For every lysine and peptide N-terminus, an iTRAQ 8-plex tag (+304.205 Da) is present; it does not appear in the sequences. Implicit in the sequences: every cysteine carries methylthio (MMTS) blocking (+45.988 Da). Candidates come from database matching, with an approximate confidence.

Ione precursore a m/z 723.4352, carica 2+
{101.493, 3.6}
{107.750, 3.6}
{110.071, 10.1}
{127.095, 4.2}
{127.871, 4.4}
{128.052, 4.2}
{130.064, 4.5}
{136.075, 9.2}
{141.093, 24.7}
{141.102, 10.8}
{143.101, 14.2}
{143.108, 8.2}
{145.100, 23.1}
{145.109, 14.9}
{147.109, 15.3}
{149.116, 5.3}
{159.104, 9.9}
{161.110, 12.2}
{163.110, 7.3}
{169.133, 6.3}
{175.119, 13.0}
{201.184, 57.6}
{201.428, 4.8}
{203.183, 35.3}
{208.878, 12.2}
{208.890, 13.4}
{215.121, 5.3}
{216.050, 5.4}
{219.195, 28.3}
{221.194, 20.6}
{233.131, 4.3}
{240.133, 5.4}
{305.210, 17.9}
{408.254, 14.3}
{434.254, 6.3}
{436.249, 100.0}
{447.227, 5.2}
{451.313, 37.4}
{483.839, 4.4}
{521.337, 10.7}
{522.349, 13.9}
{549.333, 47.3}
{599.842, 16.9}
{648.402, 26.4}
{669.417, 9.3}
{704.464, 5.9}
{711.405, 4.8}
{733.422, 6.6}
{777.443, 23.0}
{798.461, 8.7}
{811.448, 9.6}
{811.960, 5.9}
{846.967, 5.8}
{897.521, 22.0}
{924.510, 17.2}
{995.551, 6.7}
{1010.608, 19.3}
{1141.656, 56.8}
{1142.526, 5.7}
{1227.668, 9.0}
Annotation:
451.313: y1
522.349: y2
669.417: y3
798.461: y4
897.521: y5
1010.608: y6
436.249: b1
549.333: b2
648.402: b3
777.443: b4
924.510: b5
995.551: b6
408.254: a1
521.337: a2
305.210: cleaved tag
Ranking:
#1 MIVEFAK | 99%
PTMs: only the fixed ones
Calculated monoisotopic mass: 1444.8573 Da
Explained intensity: 41%
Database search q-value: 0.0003

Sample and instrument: Sample species: Triticum aestivum. Flag leaf protein extracted in SDS buffer, chloroform/methanol precipitated, trypsin digested, reduced/alkylated (TCEP/MMTS), iTRAQ 8-plex labelled and pooled; high-pH C18 fractionation into 12 fractions; nanoLC C18 on Q Exactive HF, data-dependent MS/MS. Sample details: strain: near-isogenic line pair qDSI.4B.1-8; material: flag leaf; time: 7 days after anthesis; fraction: 8. Protease used: trypsin. Data were collected on Q Exactive HF.